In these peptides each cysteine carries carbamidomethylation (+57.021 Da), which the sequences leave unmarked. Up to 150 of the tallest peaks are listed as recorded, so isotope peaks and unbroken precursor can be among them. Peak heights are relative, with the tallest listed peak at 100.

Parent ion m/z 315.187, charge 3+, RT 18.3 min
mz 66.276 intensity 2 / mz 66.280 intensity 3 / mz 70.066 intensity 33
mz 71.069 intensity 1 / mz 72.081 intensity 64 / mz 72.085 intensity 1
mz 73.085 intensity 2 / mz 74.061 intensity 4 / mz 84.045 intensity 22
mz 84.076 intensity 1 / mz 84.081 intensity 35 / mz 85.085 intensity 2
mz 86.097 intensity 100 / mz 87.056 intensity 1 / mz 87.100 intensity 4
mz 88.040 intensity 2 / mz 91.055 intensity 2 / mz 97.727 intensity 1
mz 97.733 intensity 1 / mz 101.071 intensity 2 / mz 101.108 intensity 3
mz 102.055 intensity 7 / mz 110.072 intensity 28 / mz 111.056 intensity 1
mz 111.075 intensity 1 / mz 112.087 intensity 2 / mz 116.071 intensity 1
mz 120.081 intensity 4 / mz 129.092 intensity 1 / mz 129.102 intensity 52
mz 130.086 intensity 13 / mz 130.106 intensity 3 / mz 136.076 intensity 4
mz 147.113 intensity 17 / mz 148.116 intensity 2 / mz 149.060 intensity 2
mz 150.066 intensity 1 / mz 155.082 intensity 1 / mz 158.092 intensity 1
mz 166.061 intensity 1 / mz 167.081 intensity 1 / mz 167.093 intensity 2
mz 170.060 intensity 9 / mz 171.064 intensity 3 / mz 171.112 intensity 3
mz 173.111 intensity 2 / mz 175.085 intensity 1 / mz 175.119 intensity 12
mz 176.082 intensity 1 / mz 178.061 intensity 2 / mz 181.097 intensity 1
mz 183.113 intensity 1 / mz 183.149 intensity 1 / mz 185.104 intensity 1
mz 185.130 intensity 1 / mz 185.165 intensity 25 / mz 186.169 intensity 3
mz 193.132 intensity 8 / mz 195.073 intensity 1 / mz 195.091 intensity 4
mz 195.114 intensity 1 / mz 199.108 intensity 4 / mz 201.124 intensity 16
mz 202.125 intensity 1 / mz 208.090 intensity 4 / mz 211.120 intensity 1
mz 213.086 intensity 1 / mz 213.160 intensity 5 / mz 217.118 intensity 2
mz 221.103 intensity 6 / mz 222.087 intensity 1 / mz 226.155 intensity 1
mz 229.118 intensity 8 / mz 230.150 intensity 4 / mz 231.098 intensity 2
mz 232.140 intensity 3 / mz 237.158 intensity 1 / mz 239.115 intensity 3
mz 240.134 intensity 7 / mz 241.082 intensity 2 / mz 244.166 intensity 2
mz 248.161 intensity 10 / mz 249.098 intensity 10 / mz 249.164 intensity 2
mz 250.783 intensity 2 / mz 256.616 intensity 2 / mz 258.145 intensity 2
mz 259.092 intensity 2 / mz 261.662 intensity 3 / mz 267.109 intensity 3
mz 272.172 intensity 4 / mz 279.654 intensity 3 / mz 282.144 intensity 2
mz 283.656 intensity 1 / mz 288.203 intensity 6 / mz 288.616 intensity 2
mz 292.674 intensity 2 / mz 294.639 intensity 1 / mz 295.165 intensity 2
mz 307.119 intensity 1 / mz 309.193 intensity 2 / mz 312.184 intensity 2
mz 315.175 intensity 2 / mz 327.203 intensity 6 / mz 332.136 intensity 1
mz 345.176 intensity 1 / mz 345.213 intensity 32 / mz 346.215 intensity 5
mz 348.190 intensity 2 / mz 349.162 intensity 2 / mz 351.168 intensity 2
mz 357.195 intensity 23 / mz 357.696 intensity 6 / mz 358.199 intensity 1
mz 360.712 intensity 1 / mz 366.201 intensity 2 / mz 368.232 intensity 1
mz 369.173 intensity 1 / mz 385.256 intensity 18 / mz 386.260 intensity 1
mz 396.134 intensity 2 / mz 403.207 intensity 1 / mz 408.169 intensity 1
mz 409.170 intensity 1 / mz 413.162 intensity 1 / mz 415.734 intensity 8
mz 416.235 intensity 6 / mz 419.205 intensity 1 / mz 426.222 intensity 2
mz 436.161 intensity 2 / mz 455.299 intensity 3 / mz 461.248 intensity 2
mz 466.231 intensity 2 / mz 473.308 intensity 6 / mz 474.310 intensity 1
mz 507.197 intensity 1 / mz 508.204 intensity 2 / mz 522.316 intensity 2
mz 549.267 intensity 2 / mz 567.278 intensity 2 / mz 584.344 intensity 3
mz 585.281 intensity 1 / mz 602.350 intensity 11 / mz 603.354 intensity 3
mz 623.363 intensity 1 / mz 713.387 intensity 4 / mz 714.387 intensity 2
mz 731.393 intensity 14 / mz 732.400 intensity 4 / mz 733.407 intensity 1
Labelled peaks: 147.113: y1 +K, 74.061: y1²⁺, 248.161: y2 +T, 345.213: y3 +P, 173.111: y3²⁺, 473.308: y4 +K, 237.158: y4²⁺, 602.350: y5 +E, 731.393: y6 +E, 366.201: y6²⁺, 415.734: y7²⁺ +V, 213.160: b2 +LV, 129.102: y1-H2O, 130.086: y1-NH3, 230.150: y2-H2O, 116.071: y2-NH3²⁺, 327.203: y3-H2O, 455.299: y4-H2O, 584.344: y5-H2O, 292.674: y5-H2O²⁺, 713.387: y6-H2O, 357.195: y6-H2O²⁺, 185.165: a2, 171.112: internal PT-CO, 181.097: internal PT-H2O, 199.108: internal PT, 201.124: internal VE-CO, 226.155: internal KP, 229.118: internal VE, 231.098: internal EE-CO, 240.134: internal EK-H2O, 241.082: internal EE-H2O, 258.145: internal EK, 259.092: internal EE, 70.066: imm P, 72.081: imm V, 84.045: imm E-H2O, 84.081: imm K-NH3, 86.097: imm L/I, 101.108: imm K, 102.055: imm E, 71.069: imm P M+1, 73.085: imm V M+1, 85.085: imm K-NH3 M+1, 87.100: imm L/I M+1, 130.106: y1-H2O M+1, 148.116: y1 M+1, 186.169: a2 M+1, 202.125: internal VE-CO M+1, 249.164: y2 M+1, 346.215: y3 M+1, 357.696: y6-H2O²⁺ M+1, 358.199: y6-H2O²⁺ M+2, 416.235: y7²⁺ M+1, 474.310: y4 M+1, 603.354: y5 M+1, 714.387: y6-H2O M+1, 732.400: y6 M+1, 733.407: y6 M+2
Best candidate: LVEEKPTK (confidence 0.99)
Molecular formula: C42H74N10O14
Monoisotopic mass: 942.5386 Da
Backbone bonds with an ion: 7 of 7
Protein match: Tripeptidyl-peptidase 2 (Tpp2, Q64514)
Species: Mus musculus
Measured neutral mass: 942.539 Da

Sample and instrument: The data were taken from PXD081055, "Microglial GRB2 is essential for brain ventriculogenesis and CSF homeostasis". Sample from Mus musculus. The peptides come from proteins digested with trypsin. Mass spectrometer: Q Exactive Plus. Fragmentation method: HCD.